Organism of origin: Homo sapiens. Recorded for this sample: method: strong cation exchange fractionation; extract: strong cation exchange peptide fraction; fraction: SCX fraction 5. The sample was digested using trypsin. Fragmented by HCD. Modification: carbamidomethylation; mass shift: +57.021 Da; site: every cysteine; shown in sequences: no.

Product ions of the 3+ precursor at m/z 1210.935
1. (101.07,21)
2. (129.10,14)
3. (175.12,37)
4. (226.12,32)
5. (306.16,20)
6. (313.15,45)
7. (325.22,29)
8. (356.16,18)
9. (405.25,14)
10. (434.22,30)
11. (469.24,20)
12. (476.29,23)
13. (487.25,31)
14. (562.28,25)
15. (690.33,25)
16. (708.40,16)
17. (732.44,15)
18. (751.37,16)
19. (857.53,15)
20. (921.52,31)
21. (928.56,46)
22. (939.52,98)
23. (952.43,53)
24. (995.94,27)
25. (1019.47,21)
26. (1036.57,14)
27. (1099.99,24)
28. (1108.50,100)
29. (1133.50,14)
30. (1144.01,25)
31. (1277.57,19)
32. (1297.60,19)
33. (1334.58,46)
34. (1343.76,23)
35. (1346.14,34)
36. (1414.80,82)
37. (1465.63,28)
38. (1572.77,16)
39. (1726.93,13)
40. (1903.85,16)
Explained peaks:
y1 175.12
y2 306.16
y3 434.22
y4 562.28
y5 690.33
y8 1019.47
y9 1133.50
y11 1277.57
y12 1334.58
y13 1465.63
y18 1903.85
y18++ 952.43
y19++ 995.94
y21++ 1108.50
y22++ 1144.01
y25++ 1297.60
y26++ 1346.14
b5 487.25
b9 939.52
b10 1036.57
b13 1343.76
b14 1414.80
b17 1726.93
y21-NH3++ 1099.99
b5-H2O 469.24
b9-H2O 921.52
internal QP 226.12
internal PQS 313.15
internal PVK 325.22
internal PPPL 405.25
internal PPPLA 476.29
Q immonium 101.07
First choice: ISQSAPVKQPPPLAPQSPQGGVMGGSNSNQQQQMR picked at isotope +1
How sure: highly likely, 90%
Lower-ranked matches: -
Elemental formula: C151H249N49O51S2
Backbone bonds with an ion: 17 of 34
Protein's organism: Homo sapiens
Observed mass: 3629.783 Da (M+1 peak)